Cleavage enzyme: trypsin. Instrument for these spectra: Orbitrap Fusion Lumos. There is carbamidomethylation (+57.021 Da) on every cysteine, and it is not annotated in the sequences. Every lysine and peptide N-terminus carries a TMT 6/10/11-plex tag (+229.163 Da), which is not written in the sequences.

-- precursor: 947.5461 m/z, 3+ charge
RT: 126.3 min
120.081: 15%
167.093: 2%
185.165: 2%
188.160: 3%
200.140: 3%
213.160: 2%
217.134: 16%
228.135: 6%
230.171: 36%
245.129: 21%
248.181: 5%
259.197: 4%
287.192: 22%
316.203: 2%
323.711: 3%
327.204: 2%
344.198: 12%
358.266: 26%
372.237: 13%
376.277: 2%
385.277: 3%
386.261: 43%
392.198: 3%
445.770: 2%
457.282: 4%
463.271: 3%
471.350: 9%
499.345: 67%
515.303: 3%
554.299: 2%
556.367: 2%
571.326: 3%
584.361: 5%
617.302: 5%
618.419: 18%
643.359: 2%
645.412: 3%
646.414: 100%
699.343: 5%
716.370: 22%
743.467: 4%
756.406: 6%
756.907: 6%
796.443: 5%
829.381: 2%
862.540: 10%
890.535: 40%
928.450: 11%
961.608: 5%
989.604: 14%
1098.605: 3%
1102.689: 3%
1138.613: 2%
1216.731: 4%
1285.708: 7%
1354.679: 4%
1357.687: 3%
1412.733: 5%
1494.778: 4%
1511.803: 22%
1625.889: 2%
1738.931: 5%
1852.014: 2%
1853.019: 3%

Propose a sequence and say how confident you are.
GVLFPFVLNLPEKPDRGEQGAV
Probability: 99%
Competing matches: nothing close

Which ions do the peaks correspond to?
716.370 = y7, 928.450 = y9, 1285.708 = y10, 643.359 = y10^2+, 1511.803 = y12, 756.406 = y12^2+, 1738.931 = y14, 1852.014 = y15, 287.192 = b1, 386.261 = b2, 499.345 = b3, 646.414 = b4, 743.467 = b5, 890.535 = b6, 989.604 = b7, 1102.689 = b8, 1216.731 = b9, 228.135 = y3-18, 699.343 = y7-17, 1494.778 = y12-17, 259.197 = a1, 358.266 = a2, 471.350 = a3, 618.419 = a4, 862.540 = a6, 961.608 = a7, 185.165 = internal VL-28, 213.160 = internal VL, 217.134 = internal FP-28, 245.129 = internal FP, 327.204 = internal VLN, 344.198 = internal PFV, 392.198 = internal FPF, 457.282 = internal VLFP, 571.326 = internal PFVLN, 584.361 = internal PEK, 796.443 = internal PEKPD, 120.081 = immonium F, 230.171 = tag ion, 756.907 = y12^2+ isotope, 1853.019 = y15 isotope

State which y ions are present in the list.
y7, y9, y10, y12, y14 and y15.

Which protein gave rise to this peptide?
Kelch repeat and BTB domain-containing protein 11 (Kbtbd11, Q8BNW9), residues 612 to 633.